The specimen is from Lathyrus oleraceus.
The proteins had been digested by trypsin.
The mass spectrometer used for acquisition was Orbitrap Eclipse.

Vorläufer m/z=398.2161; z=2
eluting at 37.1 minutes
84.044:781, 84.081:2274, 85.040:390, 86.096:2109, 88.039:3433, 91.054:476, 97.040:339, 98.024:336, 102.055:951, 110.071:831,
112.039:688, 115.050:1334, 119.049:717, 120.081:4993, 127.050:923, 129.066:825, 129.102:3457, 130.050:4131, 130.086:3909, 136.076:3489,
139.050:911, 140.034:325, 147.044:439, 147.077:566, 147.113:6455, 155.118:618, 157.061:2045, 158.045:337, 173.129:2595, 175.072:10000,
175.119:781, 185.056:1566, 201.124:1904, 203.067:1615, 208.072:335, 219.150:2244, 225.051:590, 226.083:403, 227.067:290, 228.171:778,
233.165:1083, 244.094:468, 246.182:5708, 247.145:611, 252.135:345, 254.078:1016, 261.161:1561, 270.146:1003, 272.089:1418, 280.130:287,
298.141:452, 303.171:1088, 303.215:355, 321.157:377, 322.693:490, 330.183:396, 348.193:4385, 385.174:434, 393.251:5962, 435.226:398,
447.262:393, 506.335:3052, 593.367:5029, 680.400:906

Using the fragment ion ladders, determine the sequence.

Precursor m/z 398.2161 at 2+ works out to 794.418 Da neutral mass.

Start at 19.018 (water plus a proton) and follow the y series from the C-terminus:
y1 147.113: +128.095 = K
y2 246.182: +99.069 = V
y3 393.251: +147.069 = F
y4 506.335: +113.084 = L/I
y5 593.367: +87.032 = S
y6 680.400: +87.033 = S
From the final y ion to the full peptide (MH+): 115.02 = D

Match = DSSLFVK, mass (calc.) = 794.417 Da. The masses do not tell L from I, so that choice is not read from the ladders.

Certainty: 0.99
Peak annotations: 84.081 [Imm-K-NH3], 86.096 [Imm-L/I], 88.039 [a1], 120.081 [Imm-F], 129.102 [y1-H2O], 130.086 [y1-NH3], 147.113 [y1], 173.129 [int. SL-CO], 175.072 [a2], 185.056 [b2-H2O], 201.124 [int. SL], 203.067 [b2], 219.150 [int. FV-CO], 228.171 [y2-H2O], 233.165 [int. LF-CO], 246.182 [y2], 247.145 [int. FV], 261.161 [int. LF], 272.089 [b3-H2O], 330.183 [int. SLF-H2O], 348.193 [int. SLF], 385.174 [b4-H2O], 393.251 [y3], 435.226 [int. SSLF], 447.262 [int. SLFV], 506.335 [y4], 593.367 [y5], 680.400 [y6]